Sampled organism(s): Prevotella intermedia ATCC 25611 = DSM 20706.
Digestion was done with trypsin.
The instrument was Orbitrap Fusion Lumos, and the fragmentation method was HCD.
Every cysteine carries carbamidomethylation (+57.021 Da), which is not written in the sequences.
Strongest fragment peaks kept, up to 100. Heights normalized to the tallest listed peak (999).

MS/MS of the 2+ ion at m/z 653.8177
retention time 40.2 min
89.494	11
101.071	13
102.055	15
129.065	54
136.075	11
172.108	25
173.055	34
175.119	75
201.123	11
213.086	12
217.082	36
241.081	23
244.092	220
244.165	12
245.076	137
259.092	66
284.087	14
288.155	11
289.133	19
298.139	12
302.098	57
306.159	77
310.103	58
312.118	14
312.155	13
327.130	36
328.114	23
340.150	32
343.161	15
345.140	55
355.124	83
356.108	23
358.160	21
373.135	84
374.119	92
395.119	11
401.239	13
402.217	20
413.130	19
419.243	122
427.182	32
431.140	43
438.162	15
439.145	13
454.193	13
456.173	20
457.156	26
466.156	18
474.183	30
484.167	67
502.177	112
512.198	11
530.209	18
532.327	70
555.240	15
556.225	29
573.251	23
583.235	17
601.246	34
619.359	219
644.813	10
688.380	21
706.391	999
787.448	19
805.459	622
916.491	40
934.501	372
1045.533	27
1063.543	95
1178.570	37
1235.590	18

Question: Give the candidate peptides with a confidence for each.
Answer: AGDEEVSSILMR (0.99)

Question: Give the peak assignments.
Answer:
101.07,a2
102.06,immonium E
129.07,b2
173.06,internal-GD
175.12,y1
201.12,internal-SI
217.08,internal-DE-CO
241.08,internal-EE-H2O
244.09,b3
245.08,internal-DE
259.09,internal-EE
284.09,internal-GDE-H2O
288.16,internal-SSI
289.13,y2-NH3
302.10,internal-GDE
306.16,y2
340.15,internal-EEV-H2O
345.14,a4
355.12,b4-H2O
356.11,internal-DEE-H2O
358.16,internal-EEV
373.14,b4
374.12,internal-DEE
401.24,internal-SSIL
402.22,y3-NH3
419.24,y3
431.14,internal-GDEE
474.18,a5
484.17,b5-H2O
502.18,b5
532.33,y4
573.25,a6
583.24,b6-H2O
601.25,b6
619.36,y5
644.81,parent-H2O++
688.38,y6-H2O
706.39,y6
787.45,y7-H2O
805.46,y7
916.49,y8-H2O
934.50,y8
1045.53,y9-H2O
1063.54,y9
1178.57,y10
1235.59,y11

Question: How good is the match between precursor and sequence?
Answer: The error is -2.0 ppm, given a calculated m/z of 653.8190.

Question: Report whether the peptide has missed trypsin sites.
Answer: No site was missed.